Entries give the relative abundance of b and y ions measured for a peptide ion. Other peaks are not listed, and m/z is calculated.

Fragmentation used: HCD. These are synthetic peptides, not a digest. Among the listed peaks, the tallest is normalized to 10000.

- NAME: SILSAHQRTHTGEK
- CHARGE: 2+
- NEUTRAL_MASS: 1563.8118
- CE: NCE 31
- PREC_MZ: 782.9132
m/z (Th)              Relative intensity    ion
709.86                10000                 b13++
682.86                6211                  y12++
434.22                4685                  y4
626.31                4136                  y11++
1251.62               4004                  y11
201.12                3889                  b2
333.18                3462                  y3
1131.60               3457                  b10
1093.55               3438                  y9
956.49                2585                  y8
828.43                2242                  y7
1364.70               2047                  y12
547.28                1975                  y9++
645.34                1715                  b12++
571.28                1666                  y5
582.80                1572                  y10++
609.34                1379                  b6
737.39                1082                  b7
893.50                1028                  b8
566.30                964                   b10++
147.11                529                   y1

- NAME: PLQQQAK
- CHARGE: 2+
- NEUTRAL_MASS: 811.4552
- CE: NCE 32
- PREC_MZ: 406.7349
m/z (Th)              Relative intensity    ion
147.11                10000                 y1
602.33                5830                  y5
715.41                3464                  y6
211.14                2817                  b2
218.15                2313                  y2

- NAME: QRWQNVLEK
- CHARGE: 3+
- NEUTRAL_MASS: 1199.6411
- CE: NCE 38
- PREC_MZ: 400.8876
m/z (Th)              Relative intensity    ion
147.11                10000                 y1
389.24                1979                  y3
285.17                1962                  b2
471.25                1656                  b3
276.16                908                   y2
599.30                855                   b4

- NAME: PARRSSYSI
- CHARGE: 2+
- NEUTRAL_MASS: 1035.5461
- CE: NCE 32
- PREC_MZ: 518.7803
m/z (Th)              Relative intensity    ion
453.23                10000                 b8++
219.13                8501                  y2
132.10                4924                  y1
409.72                4138                  b7++
328.19                3621                  b6++
284.67                2786                  b5++
712.36                2671                  y6
470.25                2578                  y8++
241.15                2296                  b4++
169.10                968                   b2

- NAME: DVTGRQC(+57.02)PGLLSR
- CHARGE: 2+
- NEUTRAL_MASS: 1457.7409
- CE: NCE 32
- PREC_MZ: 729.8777
m/z (Th)              Relative intensity    ion
672.36                10000                 y12++
642.39                2661                  y6
175.12                2125                  y1
930.48                1517                  y8
802.42                1214                  y7
1084.52               1061                  b10
215.10                923                   b2
529.27                857                   b5
817.36                843                   b7
971.44                772                   b9
622.83                652                   y11++
1197.60               638                   b11
1284.64               629                   b12
262.15                609                   y2
375.24                590                   y3
572.31                480                   y10++
657.33                366                   b6
486.22                324                   b9++
316.15                283                   b3
542.76                264                   b10++
545.34                217                   y5
488.32                159                   y4
543.80                127                   y9++
409.18                109                   b7++
465.74                96                    y8++
642.82                96                    b12++
599.31                69                    b11++

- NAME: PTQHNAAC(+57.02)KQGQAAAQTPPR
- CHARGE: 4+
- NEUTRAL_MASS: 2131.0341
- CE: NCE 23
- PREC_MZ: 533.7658
m/z (Th)              Relative intensity    ion
369.22                10000                 y3
470.27                9424                  y4
488.57                8276                  b14+++
512.24                6396                  b15+++
598.33                6353                  y5
732.34                5708                  b14++
554.93                5273                  b16+++
767.86                5264                  b15++
669.37                4346                  y6
588.61                3777                  b17+++
696.83                3118                  b13++
464.89                3022                  b13+++
831.89                2688                  b16++
185.12                1531                  y3++
299.67                1497                  y5++
325.16                1433                  b6++
661.31                1270                  b12++
360.67                995                   b7++
235.64                989                   y4++
742.38                953                   y14++
335.19                931                   y6++
740.40                927                   y7
289.64                832                   b5++
706.86                675                   y13++
679.00                572                   y19+++
720.34                526                   b7
882.42                479                   b17++
272.17                477                   y2
441.21                467                   b12+++
464.23                461                   b4
811.44                436                   y8
504.74                395                   b9++
370.71                394                   y7++
777.89                383                   y15++
880.37                362                   b8
175.12                351                   y1
440.69                336                   b8++
645.32                319                   y18+++
518.93                210                   y15+++
649.31                208                   b6
568.77                185                   b10++
199.11                156                   b2
232.62                121                   b4++

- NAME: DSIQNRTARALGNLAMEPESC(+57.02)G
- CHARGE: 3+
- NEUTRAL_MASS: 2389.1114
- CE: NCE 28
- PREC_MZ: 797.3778
m/z (Th)              Relative intensity    ion
921.47                10000                 b17++
1034.52               2976                  b19++
549.20                2944                  y5
856.95                2676                  b16++
791.43                2003                  b15++
236.07                1963                  y2
1078.03               1829                  b20++
323.10                1399                  y3
755.91                660                   b14++
699.37                392                   b13++
678.24                194                   y6
613.83                185                   b11++
969.99                175                   b18++
557.29                108                   b10++

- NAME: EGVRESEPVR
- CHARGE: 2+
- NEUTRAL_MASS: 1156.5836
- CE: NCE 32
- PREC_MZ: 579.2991
m/z (Th)              Relative intensity    ion
514.78                10000                 y9++
371.24                6250                  y3
787.36                5898                  b7
175.12                5049                  y1
983.48                2729                  b9
587.31                2200                  y5
571.28                2014                  b5
716.36                1915                  y6
442.71                638                   b8++
658.32                622                   b6
442.24                550                   b4
500.28                453                   y4
187.07                324                   b2
394.18                272                   b7++
884.41                243                   b8
486.27                215                   y8++
436.73                164                   y7++
286.14                92                    b3
274.19                66                    y2
492.24                57                    b9++

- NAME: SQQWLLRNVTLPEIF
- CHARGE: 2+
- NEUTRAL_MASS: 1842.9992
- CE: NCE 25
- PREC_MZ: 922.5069
m/z (Th)              Relative intensity    ion
1339.75               10000                 b11
505.27                9854                  y4
279.17                1201                  y2
1125.62               981                   b9
1226.66               958                   b10
618.35                780                   y5
670.38                662                   b11++
783.43                634                   b13++
613.84                501                   b10++
1565.84               371                   b13
719.40                266                   y6
839.97                259                   b14++
1088.61               240                   y9
912.51                233                   b7
344.16                230                   b3
718.90                226                   b12++
530.24                193                   b4
1201.69               186                   y10
643.32                155                   b5
563.31                151                   b9++
216.10                146                   b2
1026.55               144                   b8
166.09                135                   y1
1314.78               118                   y11
756.40                114                   b6
1500.86               104                   y12
408.21                94                    y3
513.78                31                    b8++

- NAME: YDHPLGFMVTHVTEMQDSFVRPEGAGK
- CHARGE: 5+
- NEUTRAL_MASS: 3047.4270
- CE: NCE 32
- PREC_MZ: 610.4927
m/z (Th)              Relative intensity    ion
581.80                10000                 y11++
524.28                6665                  y10++
416.16                4089                  b3
814.38                3853                  b14++
480.77                3789                  y9++
645.83                2766                  y12++
407.23                2440                  y8++
683.31                2352                  b6
147.11                2297                  y1
204.13                2175                  y2
830.38                2155                  b7
332.19                1852                  y4
740.36                1710                  y20+++
699.34                1577                  b12++
826.39                1565                  y15++
711.35                1399                  y13++
558.29                1392                  y6
714.39                1267                  y7
749.86                1204                  b13++
649.80                1117                  b11++
663.65                1099                  y18+++
629.97                1005                  y17+++
875.93                814                   y16++
696.68                807                   y19+++
879.90                747                   b15++
808.39                696                   y22+++
813.46                640                   y8
1047.56               541                   y10
960.53                527                   y9
626.29                507                   b5
357.70                466                   y7++
275.17                398                   y3
500.24                248                   b13+++

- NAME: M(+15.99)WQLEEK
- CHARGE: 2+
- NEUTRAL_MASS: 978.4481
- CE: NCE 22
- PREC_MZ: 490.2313
m/z (Th)              Relative intensity    ion
646.34                10000                 y5
518.28                6313                  y4
276.16                5117                  y2
334.12                4111                  b2
462.18                3367                  b3
832.42                3286                  y6
704.31                2795                  b5
405.20                2607                  y3
147.11                2354                  y1
575.26                1704                  b4
833.35                1212                  b6
416.71                317                   y6++